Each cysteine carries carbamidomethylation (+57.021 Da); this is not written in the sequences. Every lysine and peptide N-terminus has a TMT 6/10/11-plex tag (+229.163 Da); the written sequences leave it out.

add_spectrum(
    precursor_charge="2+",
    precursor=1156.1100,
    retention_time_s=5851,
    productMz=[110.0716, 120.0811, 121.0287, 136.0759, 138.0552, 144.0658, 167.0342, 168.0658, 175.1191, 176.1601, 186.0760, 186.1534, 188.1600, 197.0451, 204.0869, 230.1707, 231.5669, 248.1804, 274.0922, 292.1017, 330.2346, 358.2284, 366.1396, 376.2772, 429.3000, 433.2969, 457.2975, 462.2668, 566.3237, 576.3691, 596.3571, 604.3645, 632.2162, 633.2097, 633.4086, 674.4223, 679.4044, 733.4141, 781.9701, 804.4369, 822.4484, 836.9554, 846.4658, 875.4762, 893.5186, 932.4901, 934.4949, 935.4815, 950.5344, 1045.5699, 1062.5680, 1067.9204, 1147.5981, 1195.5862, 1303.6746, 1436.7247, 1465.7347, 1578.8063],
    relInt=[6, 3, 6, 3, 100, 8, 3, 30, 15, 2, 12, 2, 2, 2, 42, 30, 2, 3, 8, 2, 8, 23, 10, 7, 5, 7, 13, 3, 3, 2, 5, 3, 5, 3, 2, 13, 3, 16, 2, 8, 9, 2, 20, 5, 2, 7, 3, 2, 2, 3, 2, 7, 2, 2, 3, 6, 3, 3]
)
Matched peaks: {"Imm-F": 120.0811, "y1": 175.1191, "intact tag": 230.1707, "a1": 330.2346, "b1": 358.2284, "a2": 429.3000, "b2": 457.2975, "y4": 462.2668, "a3": 576.3691, "b3": 604.3645, "y6": 674.4223, "b4": 733.4141, "b5": 804.4369, "y8": 846.4658, "b6": 875.4762, "b7": 932.4901, "b8": 1045.5699, "precursor-NH3++": 1147.5981, "y11": 1195.5862, "y14": 1436.7247, "b12": 1465.7347, "y16": 1578.8063}
Candidate peptides: {"QVFEAAGLAFSDGDVLTSVR": "99%"}
Formula: C100[13C]4H164N25[15N]O33 | Theoretical neutral mass: 2310.2059 Da | Bonds covered: 13 of 19 | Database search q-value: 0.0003 | From protein: C4a anaphylatoxin (A0ABI7YU38) | Precursor neutral mass: 2310.205 Da | Stretches of unproven order: F10-D12, G13-D14, V15-L16, T17-V19

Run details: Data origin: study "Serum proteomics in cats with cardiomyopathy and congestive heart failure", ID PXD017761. Sampled organism(s): Felis catus. Sample conditions: material: serum. The proteins had been digested by trypsin. Spectrometer: Q Exactive.